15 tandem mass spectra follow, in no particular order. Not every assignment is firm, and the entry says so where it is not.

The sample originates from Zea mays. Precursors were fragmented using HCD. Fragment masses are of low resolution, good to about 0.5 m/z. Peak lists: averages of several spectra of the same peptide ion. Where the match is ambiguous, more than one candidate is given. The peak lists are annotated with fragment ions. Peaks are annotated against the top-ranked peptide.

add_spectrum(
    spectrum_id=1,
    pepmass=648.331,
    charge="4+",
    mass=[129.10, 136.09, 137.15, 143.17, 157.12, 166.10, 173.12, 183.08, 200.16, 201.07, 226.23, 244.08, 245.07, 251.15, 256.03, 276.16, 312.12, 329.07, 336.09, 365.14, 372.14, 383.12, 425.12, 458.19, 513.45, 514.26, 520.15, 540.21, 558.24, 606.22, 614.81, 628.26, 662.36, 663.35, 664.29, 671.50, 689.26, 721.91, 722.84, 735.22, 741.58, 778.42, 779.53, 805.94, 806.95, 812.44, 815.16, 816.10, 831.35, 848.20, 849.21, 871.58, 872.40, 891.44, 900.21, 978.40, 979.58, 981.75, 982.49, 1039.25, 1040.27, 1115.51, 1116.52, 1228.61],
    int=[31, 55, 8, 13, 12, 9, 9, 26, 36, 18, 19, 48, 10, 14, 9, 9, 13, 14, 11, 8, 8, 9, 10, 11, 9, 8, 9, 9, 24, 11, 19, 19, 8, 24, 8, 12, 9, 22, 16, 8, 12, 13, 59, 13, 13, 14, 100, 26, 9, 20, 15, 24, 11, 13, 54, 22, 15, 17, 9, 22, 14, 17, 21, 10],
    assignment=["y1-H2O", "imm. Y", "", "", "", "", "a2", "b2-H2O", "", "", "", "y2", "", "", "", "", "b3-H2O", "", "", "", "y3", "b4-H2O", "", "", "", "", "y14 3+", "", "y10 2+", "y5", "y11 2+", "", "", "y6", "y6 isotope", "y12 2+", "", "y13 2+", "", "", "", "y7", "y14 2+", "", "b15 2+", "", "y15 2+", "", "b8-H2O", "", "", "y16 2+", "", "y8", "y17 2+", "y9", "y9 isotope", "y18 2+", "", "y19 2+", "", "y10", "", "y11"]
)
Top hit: AQ(+0.98)EALDYGLADTILHSLDGSFKPK (prob. 0.99)
Modified residues: deamidation on Q2
Intensity explained: 61%

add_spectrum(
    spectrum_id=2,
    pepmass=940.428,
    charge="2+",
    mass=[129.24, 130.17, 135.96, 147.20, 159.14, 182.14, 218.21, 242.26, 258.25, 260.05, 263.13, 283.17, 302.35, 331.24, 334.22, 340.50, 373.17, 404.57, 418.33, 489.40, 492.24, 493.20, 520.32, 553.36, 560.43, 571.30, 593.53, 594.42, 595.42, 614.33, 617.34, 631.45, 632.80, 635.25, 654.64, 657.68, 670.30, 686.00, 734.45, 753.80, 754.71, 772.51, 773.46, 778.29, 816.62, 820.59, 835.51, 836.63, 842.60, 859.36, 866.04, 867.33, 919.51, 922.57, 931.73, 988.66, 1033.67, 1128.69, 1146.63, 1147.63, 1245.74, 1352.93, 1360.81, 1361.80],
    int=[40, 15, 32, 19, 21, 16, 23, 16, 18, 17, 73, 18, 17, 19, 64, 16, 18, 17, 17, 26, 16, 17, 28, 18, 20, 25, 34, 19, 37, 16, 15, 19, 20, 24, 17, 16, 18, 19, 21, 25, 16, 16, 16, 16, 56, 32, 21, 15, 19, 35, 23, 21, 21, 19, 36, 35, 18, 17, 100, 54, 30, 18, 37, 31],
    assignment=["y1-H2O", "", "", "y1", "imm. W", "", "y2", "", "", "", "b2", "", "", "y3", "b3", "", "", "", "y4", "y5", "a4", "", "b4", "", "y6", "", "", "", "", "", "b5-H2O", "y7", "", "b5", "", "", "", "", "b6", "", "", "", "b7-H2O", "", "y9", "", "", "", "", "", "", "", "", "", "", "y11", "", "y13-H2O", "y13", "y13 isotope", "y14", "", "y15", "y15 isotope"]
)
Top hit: DM(+15.99)AWDVGTGN(+0.98)GQAAASLAK (prob. 0.98)
Modified residues: oxidation on M2 and deamidation on N10
Intensity explained: 50%

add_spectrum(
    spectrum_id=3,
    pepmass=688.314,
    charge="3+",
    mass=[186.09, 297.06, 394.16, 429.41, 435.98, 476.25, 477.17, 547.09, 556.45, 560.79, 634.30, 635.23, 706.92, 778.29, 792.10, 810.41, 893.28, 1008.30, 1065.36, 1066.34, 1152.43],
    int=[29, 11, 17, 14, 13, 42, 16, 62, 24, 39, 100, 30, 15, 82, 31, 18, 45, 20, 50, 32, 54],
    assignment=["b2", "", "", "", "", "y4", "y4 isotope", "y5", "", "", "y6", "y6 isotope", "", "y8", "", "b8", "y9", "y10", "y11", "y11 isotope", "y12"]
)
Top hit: ANAKPINTTSGDDGSSADGER (prob. 0.99)
Modified residues: none
Intensity explained: 78%

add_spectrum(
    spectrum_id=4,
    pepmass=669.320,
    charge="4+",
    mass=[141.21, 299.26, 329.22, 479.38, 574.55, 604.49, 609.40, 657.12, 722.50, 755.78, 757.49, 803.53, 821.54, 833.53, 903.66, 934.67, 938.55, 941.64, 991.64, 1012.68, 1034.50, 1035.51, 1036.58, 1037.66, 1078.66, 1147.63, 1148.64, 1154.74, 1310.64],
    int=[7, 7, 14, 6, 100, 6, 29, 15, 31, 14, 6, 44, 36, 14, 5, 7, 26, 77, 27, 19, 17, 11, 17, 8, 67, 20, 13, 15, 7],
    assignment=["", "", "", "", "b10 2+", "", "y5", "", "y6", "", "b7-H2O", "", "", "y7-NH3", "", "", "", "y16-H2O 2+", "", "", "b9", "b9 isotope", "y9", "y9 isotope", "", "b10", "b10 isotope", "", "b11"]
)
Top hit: AAHEHTQMQLYAEQVSQLMTTEK (prob. 0.90)
Modified residues: none
Intensity explained: 53%

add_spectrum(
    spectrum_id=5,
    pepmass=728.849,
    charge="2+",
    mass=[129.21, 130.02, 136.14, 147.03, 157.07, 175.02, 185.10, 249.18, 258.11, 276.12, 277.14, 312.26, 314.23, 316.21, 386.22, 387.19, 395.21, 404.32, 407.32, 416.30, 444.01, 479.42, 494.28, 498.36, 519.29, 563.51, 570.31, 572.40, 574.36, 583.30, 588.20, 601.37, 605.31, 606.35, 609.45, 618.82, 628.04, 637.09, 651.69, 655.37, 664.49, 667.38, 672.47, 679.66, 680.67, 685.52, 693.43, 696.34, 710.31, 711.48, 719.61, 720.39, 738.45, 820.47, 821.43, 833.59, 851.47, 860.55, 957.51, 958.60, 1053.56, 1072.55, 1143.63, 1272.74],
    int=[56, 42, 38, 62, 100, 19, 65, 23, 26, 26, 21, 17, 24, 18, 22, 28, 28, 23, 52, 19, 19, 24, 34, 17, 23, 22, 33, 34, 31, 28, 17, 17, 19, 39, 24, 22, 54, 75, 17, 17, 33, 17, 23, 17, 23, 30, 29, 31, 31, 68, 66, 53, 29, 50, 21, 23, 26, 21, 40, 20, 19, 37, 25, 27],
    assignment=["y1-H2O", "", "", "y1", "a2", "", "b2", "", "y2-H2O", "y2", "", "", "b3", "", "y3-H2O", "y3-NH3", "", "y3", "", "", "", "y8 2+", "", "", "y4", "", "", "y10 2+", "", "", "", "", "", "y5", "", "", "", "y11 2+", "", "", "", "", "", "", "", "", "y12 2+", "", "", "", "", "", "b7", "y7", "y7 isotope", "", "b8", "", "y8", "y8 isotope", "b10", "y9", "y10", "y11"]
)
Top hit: AIEADHTLSDQEK (prob. 0.99)
Modified residues: none
Intensity explained: 47%

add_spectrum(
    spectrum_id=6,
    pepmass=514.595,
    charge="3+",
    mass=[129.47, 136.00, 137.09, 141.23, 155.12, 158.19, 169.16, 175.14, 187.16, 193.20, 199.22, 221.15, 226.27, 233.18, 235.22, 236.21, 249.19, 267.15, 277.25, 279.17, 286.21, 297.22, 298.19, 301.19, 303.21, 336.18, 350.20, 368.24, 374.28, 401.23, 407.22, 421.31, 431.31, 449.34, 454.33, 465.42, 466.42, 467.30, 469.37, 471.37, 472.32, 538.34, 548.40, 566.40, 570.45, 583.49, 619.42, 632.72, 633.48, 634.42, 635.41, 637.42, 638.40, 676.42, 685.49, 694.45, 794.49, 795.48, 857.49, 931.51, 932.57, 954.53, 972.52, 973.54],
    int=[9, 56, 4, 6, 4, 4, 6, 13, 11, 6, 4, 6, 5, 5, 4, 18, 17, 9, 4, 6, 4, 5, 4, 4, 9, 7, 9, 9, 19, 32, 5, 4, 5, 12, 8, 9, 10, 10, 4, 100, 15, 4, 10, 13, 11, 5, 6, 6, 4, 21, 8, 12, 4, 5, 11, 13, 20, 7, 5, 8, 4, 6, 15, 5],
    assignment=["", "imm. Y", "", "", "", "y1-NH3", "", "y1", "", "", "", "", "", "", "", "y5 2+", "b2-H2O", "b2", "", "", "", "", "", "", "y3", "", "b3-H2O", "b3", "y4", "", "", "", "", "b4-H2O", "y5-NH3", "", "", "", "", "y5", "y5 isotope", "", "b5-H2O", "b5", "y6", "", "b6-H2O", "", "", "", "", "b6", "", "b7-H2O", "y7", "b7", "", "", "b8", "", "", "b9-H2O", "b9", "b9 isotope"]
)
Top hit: EHTVVAGYDVPAGAR (prob. 0.99)
Modified residues: none
Intensity explained: 60%
From protein: Trimethyltridecatetraene synthase (CYP92C6, A0A1D6F9Y9)

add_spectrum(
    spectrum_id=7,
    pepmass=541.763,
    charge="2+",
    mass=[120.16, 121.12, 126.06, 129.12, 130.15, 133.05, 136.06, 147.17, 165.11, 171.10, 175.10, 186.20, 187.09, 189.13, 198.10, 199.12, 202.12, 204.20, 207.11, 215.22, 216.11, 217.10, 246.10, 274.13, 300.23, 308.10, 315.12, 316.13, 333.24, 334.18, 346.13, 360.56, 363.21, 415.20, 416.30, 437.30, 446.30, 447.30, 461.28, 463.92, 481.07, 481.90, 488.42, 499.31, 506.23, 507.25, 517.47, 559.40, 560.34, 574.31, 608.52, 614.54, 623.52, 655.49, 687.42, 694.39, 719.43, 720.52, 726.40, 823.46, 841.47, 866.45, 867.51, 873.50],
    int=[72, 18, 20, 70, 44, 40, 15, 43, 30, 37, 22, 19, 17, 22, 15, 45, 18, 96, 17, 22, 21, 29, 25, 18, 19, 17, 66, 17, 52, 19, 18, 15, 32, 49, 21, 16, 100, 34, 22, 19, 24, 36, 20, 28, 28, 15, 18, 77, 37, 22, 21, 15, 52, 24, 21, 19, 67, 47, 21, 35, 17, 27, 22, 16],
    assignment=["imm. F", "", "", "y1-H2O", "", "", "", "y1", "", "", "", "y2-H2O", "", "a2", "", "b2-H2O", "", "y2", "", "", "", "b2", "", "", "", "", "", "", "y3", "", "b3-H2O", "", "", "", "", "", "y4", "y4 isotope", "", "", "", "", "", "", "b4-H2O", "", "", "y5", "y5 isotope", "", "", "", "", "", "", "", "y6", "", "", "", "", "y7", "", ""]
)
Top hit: ESFC(+57.02)LLEGK (prob. 0.99)
Modified residues: carbamidomethylation on C4
Intensity explained: 42%

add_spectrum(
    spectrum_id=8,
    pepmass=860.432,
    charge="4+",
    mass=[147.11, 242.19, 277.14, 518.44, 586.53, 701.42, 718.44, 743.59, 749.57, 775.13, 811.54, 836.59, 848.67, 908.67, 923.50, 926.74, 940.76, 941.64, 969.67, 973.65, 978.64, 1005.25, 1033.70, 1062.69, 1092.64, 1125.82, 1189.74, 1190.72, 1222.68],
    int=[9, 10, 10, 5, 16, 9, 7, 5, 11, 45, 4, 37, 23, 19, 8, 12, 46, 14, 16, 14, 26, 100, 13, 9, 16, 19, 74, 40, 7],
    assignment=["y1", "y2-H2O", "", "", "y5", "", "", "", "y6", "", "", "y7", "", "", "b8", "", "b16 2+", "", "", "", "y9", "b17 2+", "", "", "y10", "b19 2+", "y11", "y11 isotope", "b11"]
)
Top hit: ALPHEM(+15.99)LDLADHMLEFELQPNAASYNLVLK (prob. 0.75); else ALPHEMLDLADHM(+15.99)LEFELQPNAASYNLVLK (prob. 0.15)

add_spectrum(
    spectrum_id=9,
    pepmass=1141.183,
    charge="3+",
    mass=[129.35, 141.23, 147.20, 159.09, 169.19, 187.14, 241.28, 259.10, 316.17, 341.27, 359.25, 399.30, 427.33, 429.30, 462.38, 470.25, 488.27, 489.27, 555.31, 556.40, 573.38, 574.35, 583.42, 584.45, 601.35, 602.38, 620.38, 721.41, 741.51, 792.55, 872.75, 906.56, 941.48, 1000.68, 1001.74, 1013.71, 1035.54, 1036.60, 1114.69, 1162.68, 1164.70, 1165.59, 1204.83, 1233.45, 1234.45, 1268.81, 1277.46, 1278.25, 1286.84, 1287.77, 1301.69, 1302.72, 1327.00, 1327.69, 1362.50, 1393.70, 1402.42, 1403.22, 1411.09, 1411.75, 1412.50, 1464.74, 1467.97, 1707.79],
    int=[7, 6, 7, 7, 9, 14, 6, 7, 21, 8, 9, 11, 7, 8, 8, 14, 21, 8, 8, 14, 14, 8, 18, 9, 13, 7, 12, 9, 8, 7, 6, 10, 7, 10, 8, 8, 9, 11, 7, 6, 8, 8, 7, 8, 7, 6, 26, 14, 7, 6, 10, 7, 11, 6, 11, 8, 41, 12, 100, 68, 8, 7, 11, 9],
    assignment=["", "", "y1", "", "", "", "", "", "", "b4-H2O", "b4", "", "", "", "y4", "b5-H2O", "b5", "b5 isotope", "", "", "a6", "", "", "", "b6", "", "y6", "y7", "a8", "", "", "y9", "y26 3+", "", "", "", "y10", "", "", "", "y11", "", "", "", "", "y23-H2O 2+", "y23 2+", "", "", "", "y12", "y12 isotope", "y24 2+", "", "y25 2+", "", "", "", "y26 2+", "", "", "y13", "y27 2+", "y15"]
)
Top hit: ATGEEIPAVSGSIEQ(+0.98)MIENYHEENATGTSNNK (prob. 0.70); else ATGEEIPAVSGSIEQMIEN(+0.98)YHEENATGTSNNK (prob. 0.30)

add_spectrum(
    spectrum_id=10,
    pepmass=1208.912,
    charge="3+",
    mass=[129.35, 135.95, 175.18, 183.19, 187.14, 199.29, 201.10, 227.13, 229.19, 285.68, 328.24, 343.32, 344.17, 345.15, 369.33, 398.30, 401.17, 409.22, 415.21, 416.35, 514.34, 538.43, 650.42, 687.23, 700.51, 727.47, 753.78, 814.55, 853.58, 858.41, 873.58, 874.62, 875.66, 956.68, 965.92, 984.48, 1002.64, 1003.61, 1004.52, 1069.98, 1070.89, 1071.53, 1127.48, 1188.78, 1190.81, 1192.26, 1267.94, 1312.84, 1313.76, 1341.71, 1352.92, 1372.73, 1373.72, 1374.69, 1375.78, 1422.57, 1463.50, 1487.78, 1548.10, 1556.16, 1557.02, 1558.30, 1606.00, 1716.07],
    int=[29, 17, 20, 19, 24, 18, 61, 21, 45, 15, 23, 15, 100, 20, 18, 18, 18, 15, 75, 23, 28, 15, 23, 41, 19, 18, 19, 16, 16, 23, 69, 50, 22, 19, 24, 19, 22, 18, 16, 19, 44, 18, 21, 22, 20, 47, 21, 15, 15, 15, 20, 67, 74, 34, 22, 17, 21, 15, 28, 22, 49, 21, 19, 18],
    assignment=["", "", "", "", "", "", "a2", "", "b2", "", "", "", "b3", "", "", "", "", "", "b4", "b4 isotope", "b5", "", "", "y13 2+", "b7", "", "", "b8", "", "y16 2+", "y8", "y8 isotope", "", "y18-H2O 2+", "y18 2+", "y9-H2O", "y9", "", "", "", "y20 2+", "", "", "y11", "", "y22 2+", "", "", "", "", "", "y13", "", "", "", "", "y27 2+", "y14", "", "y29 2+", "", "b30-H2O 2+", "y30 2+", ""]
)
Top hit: DLDAVGENGEEIENPLTLLN(+0.98)DPSSVEPLGNC(+57.02)GKK (prob. 0.85); else DLDAVGENGEEIEN(+0.98)PLTLLNDPSSVEPLGNC(+57.02)GKK (prob. 0.05)
Modified residues: deamidation on N20 and carbamidomethylation on C31
Intensity explained: 52%

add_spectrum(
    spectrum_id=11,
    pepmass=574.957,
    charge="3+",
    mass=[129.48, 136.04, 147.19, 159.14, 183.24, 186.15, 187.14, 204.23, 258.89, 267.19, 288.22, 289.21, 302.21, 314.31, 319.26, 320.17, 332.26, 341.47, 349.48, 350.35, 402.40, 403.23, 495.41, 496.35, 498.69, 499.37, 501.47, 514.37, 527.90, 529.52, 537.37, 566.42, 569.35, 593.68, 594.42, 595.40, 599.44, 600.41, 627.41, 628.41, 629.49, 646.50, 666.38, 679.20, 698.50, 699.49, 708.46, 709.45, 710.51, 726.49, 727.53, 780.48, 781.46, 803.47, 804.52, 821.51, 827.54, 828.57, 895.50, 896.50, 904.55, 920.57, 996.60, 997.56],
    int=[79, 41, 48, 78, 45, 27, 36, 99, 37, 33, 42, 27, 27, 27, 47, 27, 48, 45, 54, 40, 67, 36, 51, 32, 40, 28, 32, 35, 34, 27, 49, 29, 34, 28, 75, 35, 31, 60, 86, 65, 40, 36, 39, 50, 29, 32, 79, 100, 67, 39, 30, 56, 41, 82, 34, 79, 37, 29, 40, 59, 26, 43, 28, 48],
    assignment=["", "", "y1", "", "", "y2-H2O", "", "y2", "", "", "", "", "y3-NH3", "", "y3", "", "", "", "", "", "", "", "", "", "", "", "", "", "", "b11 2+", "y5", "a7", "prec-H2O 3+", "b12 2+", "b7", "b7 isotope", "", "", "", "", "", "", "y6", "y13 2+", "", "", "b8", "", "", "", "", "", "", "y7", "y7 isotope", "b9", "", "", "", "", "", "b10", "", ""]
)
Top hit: AASHGGLNLVHEAFN(+0.98)GK (prob. 0.99)
Modified residues: deamidation on N15
Intensity explained: 32%

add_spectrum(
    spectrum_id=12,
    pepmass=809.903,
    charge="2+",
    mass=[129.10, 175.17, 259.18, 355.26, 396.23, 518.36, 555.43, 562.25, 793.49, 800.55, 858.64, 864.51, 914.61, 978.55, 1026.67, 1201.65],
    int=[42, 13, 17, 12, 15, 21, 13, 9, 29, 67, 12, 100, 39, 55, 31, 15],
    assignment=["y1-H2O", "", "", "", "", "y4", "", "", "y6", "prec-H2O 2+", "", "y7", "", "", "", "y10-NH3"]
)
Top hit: AEAEQILAQM(+15.99)EELK (prob. 0.60)

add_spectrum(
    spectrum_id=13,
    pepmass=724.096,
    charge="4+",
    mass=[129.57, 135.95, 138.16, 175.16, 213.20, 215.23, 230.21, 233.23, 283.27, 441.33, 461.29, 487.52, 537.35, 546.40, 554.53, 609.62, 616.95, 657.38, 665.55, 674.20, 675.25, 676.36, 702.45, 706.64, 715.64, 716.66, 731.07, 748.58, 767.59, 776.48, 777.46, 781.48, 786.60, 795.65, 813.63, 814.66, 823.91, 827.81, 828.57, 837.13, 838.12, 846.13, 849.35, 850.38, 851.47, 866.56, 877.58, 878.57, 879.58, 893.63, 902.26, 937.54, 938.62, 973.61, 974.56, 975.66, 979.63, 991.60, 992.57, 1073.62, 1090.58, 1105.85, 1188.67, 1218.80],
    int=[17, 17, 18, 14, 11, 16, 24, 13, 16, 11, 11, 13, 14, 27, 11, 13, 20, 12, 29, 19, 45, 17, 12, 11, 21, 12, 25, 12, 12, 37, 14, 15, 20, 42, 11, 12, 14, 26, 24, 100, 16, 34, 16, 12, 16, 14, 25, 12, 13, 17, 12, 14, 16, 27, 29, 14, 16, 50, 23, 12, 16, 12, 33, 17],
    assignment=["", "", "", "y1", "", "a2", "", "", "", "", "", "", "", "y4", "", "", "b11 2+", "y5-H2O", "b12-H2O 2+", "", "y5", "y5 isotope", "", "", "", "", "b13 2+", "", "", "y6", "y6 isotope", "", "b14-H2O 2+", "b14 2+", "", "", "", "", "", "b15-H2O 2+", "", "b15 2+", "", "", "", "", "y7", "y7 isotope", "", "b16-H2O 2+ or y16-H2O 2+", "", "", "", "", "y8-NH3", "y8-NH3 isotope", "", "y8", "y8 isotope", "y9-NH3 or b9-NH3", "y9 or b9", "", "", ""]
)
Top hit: EIEC(+57.02)VHGQHAADLETLVNTTEELER (prob. 0.99)
Modified residues: carbamidomethylation on C4
Intensity explained: 51%

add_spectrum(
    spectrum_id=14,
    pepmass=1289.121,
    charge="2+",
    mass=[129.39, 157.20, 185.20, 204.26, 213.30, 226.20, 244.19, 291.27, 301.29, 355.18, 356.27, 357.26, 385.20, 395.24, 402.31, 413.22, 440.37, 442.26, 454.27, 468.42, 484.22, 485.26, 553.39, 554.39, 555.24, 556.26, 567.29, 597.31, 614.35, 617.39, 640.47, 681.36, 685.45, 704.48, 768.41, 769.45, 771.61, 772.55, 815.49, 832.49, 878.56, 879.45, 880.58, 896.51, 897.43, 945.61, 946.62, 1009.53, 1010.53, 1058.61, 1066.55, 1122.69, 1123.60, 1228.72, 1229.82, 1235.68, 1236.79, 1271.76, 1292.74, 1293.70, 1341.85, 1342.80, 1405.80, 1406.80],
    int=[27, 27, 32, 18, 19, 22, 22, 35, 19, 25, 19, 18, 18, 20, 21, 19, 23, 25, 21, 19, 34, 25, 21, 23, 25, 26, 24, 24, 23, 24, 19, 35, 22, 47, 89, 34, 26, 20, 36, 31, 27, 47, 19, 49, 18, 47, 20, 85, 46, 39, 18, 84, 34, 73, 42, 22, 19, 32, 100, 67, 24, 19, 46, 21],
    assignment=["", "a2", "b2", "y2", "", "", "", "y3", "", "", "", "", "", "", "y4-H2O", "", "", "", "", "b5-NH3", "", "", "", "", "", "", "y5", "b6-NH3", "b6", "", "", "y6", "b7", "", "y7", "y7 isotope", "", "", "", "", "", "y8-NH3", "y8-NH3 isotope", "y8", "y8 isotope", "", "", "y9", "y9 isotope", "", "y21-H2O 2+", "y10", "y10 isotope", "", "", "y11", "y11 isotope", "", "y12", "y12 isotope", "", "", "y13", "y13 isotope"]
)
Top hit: AIENGEASGDDLLGLLLQSNM(+15.99)ESGK (prob. 0.99)
Modified residues: oxidation on M21
Intensity explained: 52%

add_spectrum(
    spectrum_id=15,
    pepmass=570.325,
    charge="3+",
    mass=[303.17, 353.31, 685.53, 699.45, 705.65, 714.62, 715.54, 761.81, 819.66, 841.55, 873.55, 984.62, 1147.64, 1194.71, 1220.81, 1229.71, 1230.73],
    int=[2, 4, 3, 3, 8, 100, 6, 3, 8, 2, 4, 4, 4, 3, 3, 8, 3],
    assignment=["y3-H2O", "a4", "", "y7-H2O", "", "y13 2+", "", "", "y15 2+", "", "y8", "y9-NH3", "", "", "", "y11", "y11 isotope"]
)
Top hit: APIVVDLQREPGLSSK (prob. 0.90)
Modified residues: none
Intensity explained: 81%